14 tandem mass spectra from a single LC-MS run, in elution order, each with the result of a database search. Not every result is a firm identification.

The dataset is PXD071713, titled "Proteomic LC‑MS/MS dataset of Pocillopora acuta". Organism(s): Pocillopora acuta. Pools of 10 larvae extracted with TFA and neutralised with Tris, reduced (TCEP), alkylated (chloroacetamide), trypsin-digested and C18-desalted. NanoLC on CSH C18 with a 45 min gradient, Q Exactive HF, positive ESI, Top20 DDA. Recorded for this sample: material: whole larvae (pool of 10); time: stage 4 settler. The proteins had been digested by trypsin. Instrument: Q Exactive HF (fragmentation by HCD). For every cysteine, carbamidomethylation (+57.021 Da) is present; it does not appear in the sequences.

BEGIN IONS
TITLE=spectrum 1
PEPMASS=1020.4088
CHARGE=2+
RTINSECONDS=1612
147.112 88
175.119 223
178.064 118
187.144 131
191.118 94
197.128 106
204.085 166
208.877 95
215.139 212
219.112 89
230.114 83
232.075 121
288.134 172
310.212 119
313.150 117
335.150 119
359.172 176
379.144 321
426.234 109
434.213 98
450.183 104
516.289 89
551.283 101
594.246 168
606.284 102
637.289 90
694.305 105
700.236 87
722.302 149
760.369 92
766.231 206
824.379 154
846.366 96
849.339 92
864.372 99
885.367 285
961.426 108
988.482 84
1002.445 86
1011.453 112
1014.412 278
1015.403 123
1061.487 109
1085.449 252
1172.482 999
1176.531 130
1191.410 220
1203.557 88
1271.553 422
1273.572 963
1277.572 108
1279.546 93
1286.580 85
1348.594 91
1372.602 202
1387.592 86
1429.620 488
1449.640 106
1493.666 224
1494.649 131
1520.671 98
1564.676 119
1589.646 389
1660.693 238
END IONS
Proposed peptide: AFCACGTVSAEYQCVCR as its M+1 isotope - almost certain, 99%
Molecular formula: C82H127N25O28S4; Theoretical neutral mass: 2037.8165 Da; Backbone bonds with an ion: 15 of 16; Source protein: Sushi, von Willebrand factor type A, EGF and pentraxin domain-containing protein 1 (pdam_00014858, A0A3M6THX7); Location: 252-268
Fragment matches: 175.119 = y1 | 191.118 = a2 | 219.112 = b2 | 232.075 = int. CA | 335.150 = y2 | 379.144 = b3 | 434.213 = y3 | 450.183 = b4 | 594.246 = y4 | 722.302 = y5 | 849.339 = b8-H2O | 885.367 = y6 | 1014.412 = y7 | 1085.449 = y8 | 1172.482 = y9 | 1271.553 = y10 | 1372.602 = y11 | 1429.620 = y12 | 1589.646 = y13 | 1660.693 = y14

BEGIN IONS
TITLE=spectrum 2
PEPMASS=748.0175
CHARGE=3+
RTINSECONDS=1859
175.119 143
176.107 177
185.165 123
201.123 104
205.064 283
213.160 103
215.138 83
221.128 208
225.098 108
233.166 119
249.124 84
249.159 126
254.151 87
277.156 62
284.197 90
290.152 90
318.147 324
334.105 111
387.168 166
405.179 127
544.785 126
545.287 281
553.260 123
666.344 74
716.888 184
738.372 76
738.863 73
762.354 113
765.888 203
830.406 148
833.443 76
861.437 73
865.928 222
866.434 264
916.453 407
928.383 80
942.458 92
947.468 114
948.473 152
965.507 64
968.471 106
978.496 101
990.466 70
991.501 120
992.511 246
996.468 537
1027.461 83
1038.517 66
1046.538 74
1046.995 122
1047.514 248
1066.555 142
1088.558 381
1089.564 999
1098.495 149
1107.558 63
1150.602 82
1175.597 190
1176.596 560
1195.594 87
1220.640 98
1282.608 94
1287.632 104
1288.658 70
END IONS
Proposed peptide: FTCTAESRPTVEVYNFYR as its M+2 isotope - almost certain, 99%
Molecular formula: C100H146N26O31S; Theoretical neutral mass: 2239.0368 Da; Backbone bonds with an ion: 11 of 17
Fragment matches: 175.119 = y1 | 221.128 = a2 | 249.124 = b2 | 762.354 = y5 | 765.888 = y12(2+) | 830.406 = y13(2+) | 861.437 = y6 | 865.928 = y14(2+) | 866.434 = y14(2+) iso1 | 916.453 = y15(2+) | 990.466 = y7 | 996.468 = y16(2+) | 1046.995 = y17(2+) | 1287.632 = y10

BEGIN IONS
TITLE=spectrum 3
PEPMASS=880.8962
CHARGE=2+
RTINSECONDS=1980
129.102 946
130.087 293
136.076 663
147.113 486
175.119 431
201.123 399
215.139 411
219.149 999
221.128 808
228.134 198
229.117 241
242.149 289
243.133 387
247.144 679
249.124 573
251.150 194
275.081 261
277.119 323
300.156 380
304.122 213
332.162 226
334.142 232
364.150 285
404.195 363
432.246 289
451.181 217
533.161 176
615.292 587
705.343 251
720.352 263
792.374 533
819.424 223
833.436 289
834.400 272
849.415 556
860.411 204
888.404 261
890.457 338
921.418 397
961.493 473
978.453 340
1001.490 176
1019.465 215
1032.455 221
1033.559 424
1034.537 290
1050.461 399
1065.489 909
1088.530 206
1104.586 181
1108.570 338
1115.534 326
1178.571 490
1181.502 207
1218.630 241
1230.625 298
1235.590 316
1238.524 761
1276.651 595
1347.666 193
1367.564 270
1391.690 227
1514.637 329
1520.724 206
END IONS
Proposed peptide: TFDSMLSEGATNEMVK as its M+1 isotope - almost certain, 99%
Molecular formula: C73H118N18O28S2; Theoretical neutral mass: 1758.7804 Da; Backbone bonds with an ion: 8 of 15
Fragment matches: 129.102 = y1-H2O | 130.087 = y1-NH3 | 147.113 = y1 | 221.128 = a2 | 249.124 = b2 | 332.162 = int. SML | 364.150 = b3 | 451.181 = b4 | 849.415 = y8 | 978.453 = y9 | 1065.489 = y10 | 1178.571 = y11

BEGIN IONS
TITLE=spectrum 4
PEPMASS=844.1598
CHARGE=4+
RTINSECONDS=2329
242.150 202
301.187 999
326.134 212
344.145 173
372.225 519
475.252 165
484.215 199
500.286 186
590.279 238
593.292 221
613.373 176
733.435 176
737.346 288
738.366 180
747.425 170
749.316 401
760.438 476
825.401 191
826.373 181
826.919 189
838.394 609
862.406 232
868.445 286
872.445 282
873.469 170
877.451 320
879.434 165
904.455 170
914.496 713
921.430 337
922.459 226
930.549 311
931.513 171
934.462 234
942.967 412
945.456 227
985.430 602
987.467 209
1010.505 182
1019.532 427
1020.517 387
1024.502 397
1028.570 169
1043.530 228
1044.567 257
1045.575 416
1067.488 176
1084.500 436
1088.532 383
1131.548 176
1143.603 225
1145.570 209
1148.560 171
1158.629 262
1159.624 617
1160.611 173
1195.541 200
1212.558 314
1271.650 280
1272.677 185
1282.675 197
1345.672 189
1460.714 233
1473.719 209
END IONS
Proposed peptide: KLYNTISNGKYPSWTMYIQVM(+15.99)TFDQAEK as its M+1 isotope - highly likely, 85%; alternatively none of these - less likely, 15%
Molecular formula: C153H230N36O46S2; Theoretical neutral mass: 3371.6206 Da; Backbone bonds with an ion: 12 of 27
Fragment matches: 475.252 = y4 | 484.215 = y8-H2O(2+) | 590.279 = y5 | 737.346 = y6 | 826.919 = b14(2+) | 838.394 = y7 | 868.445 = b15-H2O(2+) | 877.451 = b15(2+) | 879.434 = b22(3+) | 921.430 = y8-CH4SO | 934.462 = b16-NH3(2+) | 942.967 = b16(2+) | 985.430 = y8 | 1024.502 = b17(2+) | 1084.500 = y9 | 1148.560 = y10-CH4SO | 1195.541 = y10-NH3 | 1212.558 = y10 | 1282.675 = b11

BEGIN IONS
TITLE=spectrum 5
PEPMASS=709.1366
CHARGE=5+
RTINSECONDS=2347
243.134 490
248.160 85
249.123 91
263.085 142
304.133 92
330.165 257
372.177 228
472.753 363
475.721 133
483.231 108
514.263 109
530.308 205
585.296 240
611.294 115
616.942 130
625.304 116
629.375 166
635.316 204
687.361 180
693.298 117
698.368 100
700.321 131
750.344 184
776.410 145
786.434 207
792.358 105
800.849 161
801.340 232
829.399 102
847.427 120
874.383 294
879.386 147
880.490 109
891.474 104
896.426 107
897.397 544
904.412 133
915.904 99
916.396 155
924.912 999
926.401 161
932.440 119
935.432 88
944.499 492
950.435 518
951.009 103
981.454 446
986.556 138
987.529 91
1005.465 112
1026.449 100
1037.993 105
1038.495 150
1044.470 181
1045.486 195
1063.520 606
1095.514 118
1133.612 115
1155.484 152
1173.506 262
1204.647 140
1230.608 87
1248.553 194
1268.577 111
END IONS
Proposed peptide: KHFTYDSALWTDLITFNTHGGETGFDAHETK as its M+2 isotope - almost certain, 99%
Molecular formula: C160H227N41O51; Theoretical neutral mass: 3538.6430 Da; Backbone bonds with an ion: 19 of 30
Fragment matches: 248.160 = y2 | 249.123 = y4-NH3(2+) | 330.165 = b5-H2O(2+) | 475.721 = b8(2+) | 514.263 = y4 | 585.296 = y5 | 616.942 = y17(3+) | 625.304 = b10(2+) | 693.298 = y13(2+) | 700.321 = y6 | 792.358 = b6 | 800.849 = y15(2+) | 874.383 = y16(2+) | 879.386 = b7 | 904.412 = y8 | 915.904 = y17-H2O(2+) | 916.396 = y17-NH3(2+) | 924.912 = y17(2+) | 932.440 = b8-H2O | 950.435 = b8 | 981.454 = y18(2+) | 1005.465 = y9 | 1037.993 = y19(2+) | 1038.495 = y19(2+) iso1 | 1063.520 = b9 | 1095.514 = y20(2+) | 1173.506 = y11-H2O | 1248.553 = y12

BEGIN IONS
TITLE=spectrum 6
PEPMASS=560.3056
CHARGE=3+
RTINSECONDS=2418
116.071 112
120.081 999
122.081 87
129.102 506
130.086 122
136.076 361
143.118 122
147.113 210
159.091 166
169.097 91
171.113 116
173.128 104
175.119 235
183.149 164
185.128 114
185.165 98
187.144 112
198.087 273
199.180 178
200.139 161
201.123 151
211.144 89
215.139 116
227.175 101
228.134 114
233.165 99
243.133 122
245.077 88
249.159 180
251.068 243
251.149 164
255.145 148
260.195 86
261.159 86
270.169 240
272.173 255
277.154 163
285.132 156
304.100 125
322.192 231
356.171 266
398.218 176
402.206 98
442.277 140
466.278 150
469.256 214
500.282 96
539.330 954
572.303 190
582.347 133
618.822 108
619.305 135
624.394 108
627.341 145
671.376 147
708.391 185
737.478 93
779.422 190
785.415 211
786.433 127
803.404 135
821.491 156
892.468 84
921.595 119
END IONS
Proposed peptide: SIGVEGKNQMIFNLK as its M+1 isotope - more likely than not, 65%; alternatively none of these - less likely, 35%
Fragment matches: 120.081 = imm(F) | 129.102 = y1-H2O | 130.086 = y1-NH3 | 147.113 = y1 | 173.128 = a2 | 201.123 = b2 | 260.195 = y2 | 261.159 = y4(2+) | 671.376 = b7 | 785.415 = b8

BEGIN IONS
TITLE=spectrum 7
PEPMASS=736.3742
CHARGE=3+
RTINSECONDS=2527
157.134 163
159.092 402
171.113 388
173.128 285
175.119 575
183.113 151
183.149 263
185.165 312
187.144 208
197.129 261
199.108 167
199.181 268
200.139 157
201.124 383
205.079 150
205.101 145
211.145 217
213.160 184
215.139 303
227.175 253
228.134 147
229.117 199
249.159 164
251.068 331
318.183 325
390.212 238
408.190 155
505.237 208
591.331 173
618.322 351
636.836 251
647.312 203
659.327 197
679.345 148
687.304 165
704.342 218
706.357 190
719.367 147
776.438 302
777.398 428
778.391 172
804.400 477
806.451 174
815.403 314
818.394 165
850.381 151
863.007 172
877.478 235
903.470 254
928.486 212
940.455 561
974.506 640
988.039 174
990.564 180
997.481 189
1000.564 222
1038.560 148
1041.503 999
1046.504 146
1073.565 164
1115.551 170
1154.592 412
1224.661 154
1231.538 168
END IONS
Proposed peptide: VATEDSGLSTATVGLWIDAGSR as its M+1 isotope - highly likely, 90%
Molecular formula: C94H152N26O35; Theoretical neutral mass: 2205.0913 Da; Backbone bonds with an ion: 8 of 21; Source protein: Mitochondrial-processing peptidase subunit beta (pdam_00016064, A0A3M6TVL9); Location: 65-86
Fragment matches: 159.092 = imm(W) | 171.113 = b2 | 175.119 = y1 | 390.212 = y4 | 505.237 = y5 | 618.322 = y6 | 804.400 = y7 | 974.506 = y9 | 1073.565 = y10

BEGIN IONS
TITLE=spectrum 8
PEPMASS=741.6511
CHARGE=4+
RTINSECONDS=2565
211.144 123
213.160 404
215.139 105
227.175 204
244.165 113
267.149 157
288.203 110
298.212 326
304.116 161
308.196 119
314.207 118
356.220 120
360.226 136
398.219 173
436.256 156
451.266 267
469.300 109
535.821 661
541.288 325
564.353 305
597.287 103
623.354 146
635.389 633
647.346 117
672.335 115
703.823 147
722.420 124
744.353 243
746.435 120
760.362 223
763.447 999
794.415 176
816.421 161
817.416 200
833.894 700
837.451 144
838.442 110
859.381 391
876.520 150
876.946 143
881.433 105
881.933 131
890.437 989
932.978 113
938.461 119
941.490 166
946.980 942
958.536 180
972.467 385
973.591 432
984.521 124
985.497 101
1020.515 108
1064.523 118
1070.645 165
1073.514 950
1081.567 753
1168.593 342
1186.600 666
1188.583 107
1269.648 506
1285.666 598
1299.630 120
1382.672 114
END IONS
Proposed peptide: IFHGNTDSNTIVTHELLPPIQALYIR as its M+1 isotope - about even, 45%; alternatively LFHGNTDSNTIVTHELLPPIQALYIR as its M+1 isotope - about even, 45%
These differ only by I and L, which have the same mass.
Fragment matches, assuming the first: 211.144 = int. LP | 213.160 = int. IV | 215.139 = int. TI | 227.175 = int. LL | 288.203 = y2 | 304.116 = int. TDS | 308.196 = int. LPP | 314.207 = int. TIV | 356.220 = int. ELL | 398.219 = b3 | 436.256 = int. PPIQ | 451.266 = y3 | 535.821 = y9(2+) | 564.353 = y4 | 635.389 = y5 | 760.362 = b14-H2O(2+) | 763.447 = y6 | 833.894 = b15(2+) | 881.433 = b16-H2O(2+) | 881.933 = b16-NH3(2+) | 890.437 = b16(2+) | 938.461 = b17-NH3(2+) | 946.980 = b17(2+) | 973.591 = y8 | 1070.645 = y9 | 1299.630 = b12 | 1382.672 = b13-H2O

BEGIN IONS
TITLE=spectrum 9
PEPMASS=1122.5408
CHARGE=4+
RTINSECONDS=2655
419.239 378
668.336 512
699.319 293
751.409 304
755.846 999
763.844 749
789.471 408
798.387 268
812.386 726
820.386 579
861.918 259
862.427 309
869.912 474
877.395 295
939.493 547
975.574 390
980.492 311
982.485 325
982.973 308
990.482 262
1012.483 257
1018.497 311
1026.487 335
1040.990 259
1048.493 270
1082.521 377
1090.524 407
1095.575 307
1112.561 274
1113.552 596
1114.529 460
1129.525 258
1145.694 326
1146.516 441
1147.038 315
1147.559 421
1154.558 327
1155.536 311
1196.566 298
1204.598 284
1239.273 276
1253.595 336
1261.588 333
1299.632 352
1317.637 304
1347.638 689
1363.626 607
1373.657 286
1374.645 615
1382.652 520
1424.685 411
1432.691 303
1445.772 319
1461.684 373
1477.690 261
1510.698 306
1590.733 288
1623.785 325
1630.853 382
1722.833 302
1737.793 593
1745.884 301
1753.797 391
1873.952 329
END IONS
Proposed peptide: DVTSHKPQMDELELVNQDVQEALIFENPHTEYTM(+15.99)EALR as its M+1 isotope - more likely than not, 65%; alternatively DVTSHKPQM(+15.99)DELELVNQDVQEALIFENPHTEYTMEALR as its M+1 isotope - less likely, 20%; alternatively none of these - less likely, 15%
The fragments leave the site open.
Fragment matches, assuming the first: 668.336 = b6 | 755.846 = b13(2+) | 812.386 = b14(2+) | 861.918 = b15(2+) | 862.427 = b15(2+) iso1 | 877.395 = y14(2+) | 982.973 = b17(2+) | 990.482 = y16(2+) | 1090.524 = y18(2+) | 1129.525 = y9 | 1154.558 = y19(2+) | 1196.566 = b31(3+) | 1261.588 = y21(2+) | 1299.632 = y11-CH4SO | 1363.626 = y11 | 1373.657 = y23-H2O(2+) | 1382.652 = y23(2+) | 1424.685 = y36(3+) | 1477.690 = y12 | 1510.698 = b13 | 1623.785 = b14 | 1722.833 = b15 | 1753.797 = y14

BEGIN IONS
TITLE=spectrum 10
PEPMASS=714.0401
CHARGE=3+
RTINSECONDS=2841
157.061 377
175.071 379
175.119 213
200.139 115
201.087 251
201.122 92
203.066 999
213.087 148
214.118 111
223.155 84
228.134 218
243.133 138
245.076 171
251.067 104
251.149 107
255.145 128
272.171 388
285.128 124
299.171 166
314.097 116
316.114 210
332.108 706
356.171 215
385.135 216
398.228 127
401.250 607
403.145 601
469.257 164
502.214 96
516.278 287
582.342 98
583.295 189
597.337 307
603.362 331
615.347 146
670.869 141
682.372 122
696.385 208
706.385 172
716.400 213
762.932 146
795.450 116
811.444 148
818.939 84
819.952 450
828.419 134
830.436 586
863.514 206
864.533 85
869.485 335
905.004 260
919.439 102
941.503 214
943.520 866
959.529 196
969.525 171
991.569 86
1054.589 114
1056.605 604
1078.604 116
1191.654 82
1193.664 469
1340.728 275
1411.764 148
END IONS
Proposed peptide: unidentified

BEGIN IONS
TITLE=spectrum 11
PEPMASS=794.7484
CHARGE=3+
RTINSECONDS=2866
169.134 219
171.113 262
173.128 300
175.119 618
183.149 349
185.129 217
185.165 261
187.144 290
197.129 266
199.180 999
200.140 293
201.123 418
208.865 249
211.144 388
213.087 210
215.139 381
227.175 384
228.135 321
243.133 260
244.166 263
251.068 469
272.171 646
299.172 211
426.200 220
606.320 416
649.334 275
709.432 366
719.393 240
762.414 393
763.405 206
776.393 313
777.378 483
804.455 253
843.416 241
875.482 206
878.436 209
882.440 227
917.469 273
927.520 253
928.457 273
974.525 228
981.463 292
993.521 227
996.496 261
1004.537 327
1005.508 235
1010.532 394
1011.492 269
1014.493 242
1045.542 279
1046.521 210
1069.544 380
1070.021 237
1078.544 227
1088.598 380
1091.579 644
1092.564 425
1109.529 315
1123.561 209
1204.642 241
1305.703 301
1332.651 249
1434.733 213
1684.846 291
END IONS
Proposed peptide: IIQGDGISYETLSEILENMKK as its M+1 isotope - highly likely, 90%
Molecular formula: C104H173N25O36S; Theoretical neutral mass: 2380.2196 Da; Backbone bonds with an ion: 9 of 20
Fragment matches: 199.180 = a2 | 227.175 = b2 | 299.172 = int. IQG | 649.334 = y5 | 762.414 = y6 | 1004.537 = y8 | 1005.508 = y18-NH3(2+) | 1091.579 = y9 | 1204.642 = y10 | 1305.703 = y11 | 1434.733 = y12 | 1684.846 = y14

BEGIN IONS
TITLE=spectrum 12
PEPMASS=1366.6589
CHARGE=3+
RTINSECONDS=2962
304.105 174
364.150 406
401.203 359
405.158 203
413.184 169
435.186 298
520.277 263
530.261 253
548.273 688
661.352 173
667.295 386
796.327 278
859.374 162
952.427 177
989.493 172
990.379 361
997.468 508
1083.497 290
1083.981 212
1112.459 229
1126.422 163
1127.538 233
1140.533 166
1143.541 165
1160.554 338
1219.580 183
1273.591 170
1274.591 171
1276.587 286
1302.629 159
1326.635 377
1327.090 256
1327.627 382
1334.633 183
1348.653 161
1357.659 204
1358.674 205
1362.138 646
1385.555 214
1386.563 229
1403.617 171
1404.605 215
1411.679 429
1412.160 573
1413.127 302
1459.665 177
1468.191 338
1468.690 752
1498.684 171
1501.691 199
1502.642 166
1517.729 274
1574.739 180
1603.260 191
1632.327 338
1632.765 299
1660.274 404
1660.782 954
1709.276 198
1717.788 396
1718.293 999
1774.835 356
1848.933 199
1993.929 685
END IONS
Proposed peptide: AITDFIDGGGNVLVATN(+0.98)SAIGDPIRELGSECGVEFDEEK as its M+2 isotope - more likely than not, 65%; alternatively AITDFIDGGGNVLVATNSAIGDPIRELGSECGVEFDEEK as its M+3 isotope - less likely, 25%
Either deamidation, or the instrument picked a heavier isotope.
Fragment matches, assuming the first: 364.150 = int. TDF | 401.203 = b4 | 520.277 = a5 | 530.261 = b5-H2O | 548.273 = b5 | 661.352 = b6 | 667.295 = y5 | 796.327 = y6 | 952.427 = y8 | 997.468 = y17(2+) | 1083.497 = y19(2+) | 1112.459 = y9 | 1143.541 = b12-NH3 | 1160.554 = b12 | 1276.587 = y23(2+) | 1327.090 = y24(2+) | 1385.555 = y12 | 1386.563 = y12 iso1 | 1403.617 = y26-NH3(2+) | 1412.160 = y26(2+) | 1459.665 = y27-H2O(2+) | 1468.690 = y27(2+) | 1660.782 = y32(2+) | 1709.276 = y33-H2O(2+) | 1718.293 = y33(2+) | 1774.835 = y34(2+) | 1993.929 = y17

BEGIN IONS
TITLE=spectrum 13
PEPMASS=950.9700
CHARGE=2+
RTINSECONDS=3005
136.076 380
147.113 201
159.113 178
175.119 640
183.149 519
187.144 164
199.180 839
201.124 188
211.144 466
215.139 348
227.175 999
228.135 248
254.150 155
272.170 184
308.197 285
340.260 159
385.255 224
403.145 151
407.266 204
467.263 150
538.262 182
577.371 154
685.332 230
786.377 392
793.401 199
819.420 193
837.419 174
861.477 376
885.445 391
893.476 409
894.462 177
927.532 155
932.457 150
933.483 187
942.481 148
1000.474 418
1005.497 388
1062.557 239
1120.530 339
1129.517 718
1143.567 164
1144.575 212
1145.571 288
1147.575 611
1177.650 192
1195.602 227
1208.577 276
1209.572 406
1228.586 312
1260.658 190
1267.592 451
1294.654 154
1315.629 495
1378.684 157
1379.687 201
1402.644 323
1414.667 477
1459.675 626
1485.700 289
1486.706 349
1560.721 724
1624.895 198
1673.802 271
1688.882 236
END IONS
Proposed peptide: SVGGLAFFDWESTDLVR as its M+2 isotope - almost certain, 99%
Molecular formula: C87H127N21O27; Theoretical neutral mass: 1897.9210 Da; Backbone bonds with an ion: 8 of 16
Fragment matches: 159.113 = a2 | 175.119 = y1 | 467.263 = b6-H2O | 819.420 = y7 | 1005.497 = y8 | 1120.530 = y9 | 1209.572 = b11 | 1267.592 = y10 | 1414.667 = y11 | 1485.700 = y12 | 1486.706 = y12 iso1

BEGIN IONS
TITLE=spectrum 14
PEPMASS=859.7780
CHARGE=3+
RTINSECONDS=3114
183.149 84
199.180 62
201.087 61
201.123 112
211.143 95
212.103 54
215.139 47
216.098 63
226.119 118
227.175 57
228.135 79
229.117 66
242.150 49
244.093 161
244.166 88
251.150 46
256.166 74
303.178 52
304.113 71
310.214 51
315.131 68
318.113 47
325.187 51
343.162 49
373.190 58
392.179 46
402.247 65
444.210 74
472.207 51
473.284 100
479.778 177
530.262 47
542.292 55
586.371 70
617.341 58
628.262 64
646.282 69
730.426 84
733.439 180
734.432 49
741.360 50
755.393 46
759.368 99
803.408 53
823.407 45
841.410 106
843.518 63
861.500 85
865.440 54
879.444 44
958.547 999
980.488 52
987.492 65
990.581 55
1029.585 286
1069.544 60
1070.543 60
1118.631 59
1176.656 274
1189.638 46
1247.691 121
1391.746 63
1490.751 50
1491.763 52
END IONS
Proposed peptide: SLQDMALVEVNEAFAPQFLAVQR as its M+1 isotope - more likely than not, 75%; alternatively SLQDMALVEVN(+0.98)EAFAPQFLAVQR - less likely, 20%
Either deamidation, or the instrument picked a heavier isotope.
Fragment matches, assuming the first: 201.087 = int. EA | 201.123 = b2 | 216.098 = int. QD-CO | 226.119 = int. PQ | 228.135 = int. VQ | 229.117 = int. VE | 242.150 = int. LQ | 244.093 = int. QD | 303.178 = y2 | 315.131 = int. NEA | 318.113 = int. DMA | 343.162 = int. EVN | 373.190 = int. PQF | 402.247 = y3 | 444.210 = b4 | 472.207 = int. EVNE | 473.284 = y4 | 479.778 = y8(2+) | 586.371 = y5 | 646.282 = b6 | 733.439 = y6 | 741.360 = b7-H2O | 759.368 = b7 | 841.410 = b8-NH3 | 861.500 = y7 | 958.547 = y8 | 987.492 = b9 | 1029.585 = y9 | 1176.656 = y10 | 1247.691 = y11